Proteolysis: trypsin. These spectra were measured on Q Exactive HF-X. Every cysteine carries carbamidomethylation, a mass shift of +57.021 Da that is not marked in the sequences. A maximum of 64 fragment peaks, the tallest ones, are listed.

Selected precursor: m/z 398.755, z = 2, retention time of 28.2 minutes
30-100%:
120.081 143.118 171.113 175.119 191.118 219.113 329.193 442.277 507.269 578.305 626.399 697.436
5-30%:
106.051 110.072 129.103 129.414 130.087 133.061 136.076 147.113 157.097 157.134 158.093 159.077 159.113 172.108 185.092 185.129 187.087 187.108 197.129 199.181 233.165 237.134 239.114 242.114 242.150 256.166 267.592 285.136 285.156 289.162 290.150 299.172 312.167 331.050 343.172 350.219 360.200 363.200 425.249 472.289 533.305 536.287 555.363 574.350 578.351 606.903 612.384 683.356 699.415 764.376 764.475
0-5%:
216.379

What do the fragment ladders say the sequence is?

The precursor ion (m/z 398.755, charge 2+) has a neutral mass of 795.495 Da.

y series, C-terminal end first, starting from the mass of water plus a proton (19.018):
y1 175.119: +156.101 = R
y3 329.193: +154.074 = a gap consistent with G + P
y4 442.277: +113.084 = L/I
y5 555.363: +113.086 = L/I
y6 626.399: +71.036 = A
y7 697.436: +71.037 = A
Gap from the last y ion to MH+: 99.07 = V

b series, read from the N-terminus, starting from a proton (1.007):
b2 171.113: +170.106 = a gap consistent with A + V, or G + L/I
b3 242.150: +71.037 = A

Partial sequence: VAALL<154.074>R. Any L could be I.

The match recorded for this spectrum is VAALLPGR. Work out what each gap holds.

The gap of 154.074 is PG, calculated 154.074.
Calculated mass 795.497 Da; observed 795.495 Da.

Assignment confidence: near certain
Annotated peaks:
175.12  y1
329.19  y3
442.28  y4
555.36  y5
626.40  y6
697.44  y7
171.11  b2
242.15  b3
158.09  y1-NH3
312.17  y3-NH3
425.25  y4-NH3
143.12  a2
256.17  internal-AAL